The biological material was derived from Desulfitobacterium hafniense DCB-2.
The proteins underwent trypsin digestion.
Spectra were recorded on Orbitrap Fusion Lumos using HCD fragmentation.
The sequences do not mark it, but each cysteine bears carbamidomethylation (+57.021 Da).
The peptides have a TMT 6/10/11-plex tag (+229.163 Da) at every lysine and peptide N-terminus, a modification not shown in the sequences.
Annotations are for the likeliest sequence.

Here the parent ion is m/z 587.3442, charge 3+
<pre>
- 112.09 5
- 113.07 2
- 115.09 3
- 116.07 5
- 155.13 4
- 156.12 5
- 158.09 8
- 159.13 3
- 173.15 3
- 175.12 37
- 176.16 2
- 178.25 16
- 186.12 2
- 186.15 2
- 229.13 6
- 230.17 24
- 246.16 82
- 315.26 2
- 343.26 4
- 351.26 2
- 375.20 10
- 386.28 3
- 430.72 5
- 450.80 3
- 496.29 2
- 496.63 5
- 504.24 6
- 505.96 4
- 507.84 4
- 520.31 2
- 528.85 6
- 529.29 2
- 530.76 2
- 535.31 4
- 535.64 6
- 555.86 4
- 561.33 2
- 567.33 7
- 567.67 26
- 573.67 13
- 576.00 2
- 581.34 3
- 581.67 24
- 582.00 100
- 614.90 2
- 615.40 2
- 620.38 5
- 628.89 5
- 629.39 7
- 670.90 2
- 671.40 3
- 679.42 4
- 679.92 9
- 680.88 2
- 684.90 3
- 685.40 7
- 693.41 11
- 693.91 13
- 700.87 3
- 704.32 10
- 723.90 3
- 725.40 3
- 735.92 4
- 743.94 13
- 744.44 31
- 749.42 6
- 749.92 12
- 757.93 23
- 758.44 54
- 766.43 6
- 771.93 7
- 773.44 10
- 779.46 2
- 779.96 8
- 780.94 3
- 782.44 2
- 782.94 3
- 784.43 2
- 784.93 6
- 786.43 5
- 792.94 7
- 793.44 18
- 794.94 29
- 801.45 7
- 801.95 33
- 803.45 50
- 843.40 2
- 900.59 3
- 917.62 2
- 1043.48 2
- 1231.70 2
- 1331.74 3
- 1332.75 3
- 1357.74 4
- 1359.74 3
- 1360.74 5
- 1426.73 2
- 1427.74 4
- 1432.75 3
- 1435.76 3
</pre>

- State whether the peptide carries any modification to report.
  No, none to report.

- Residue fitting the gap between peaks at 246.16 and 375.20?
  Here the gap is 129.04, a match for glutamate (E) with its residue mass of 129.04.

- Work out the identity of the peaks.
  175.12: y1 +R
246.16: y2 +A
375.20: y3 +E
504.24: y4 +E
704.32: y6 +AE
430.72: y7^2 +R
530.76: y9^2 +AE
343.26: b1 +I
386.28: b3^2 +KA
900.59: b4 +E
450.80: b4^2
528.85: b5^2 +R
628.89: b7^2 +AE
693.41: b8^2 +E
757.93: b9^2 +E
158.09: y1-NH3
229.13: y2-NH3
843.40: y7-NH3
1043.48: y9-NH3
700.87: y10-NH3^2
555.86: b6-NH3^2
620.38: b7-NH3^2
684.90: b8-NH3^2
749.42: b9-NH3^2
315.26: a1
581.34: precursor-H2O^3
581.67: precursor-NH3^3
112.09: R-NH3 immonium
230.17: cleaved tag
629.39: b7^2+i
693.91: b8^2+i
749.92: b9-NH3^2+i

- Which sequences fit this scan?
  IKAERAEEEAR [0.99]

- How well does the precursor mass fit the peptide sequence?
  The theoretical value, m/z 587.3404, yields a relative error of +6.5 ppm.

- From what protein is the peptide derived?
  Global transcriptional regulator CodY (codY, B8FRG7), residues 159 to 169.

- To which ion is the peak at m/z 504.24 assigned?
  The peak at m/z 504.24 is y4: the last 4 residues (EEAR), charge 1+.

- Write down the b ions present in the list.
  b1, b3, b4, b5, b7, b8 and b9.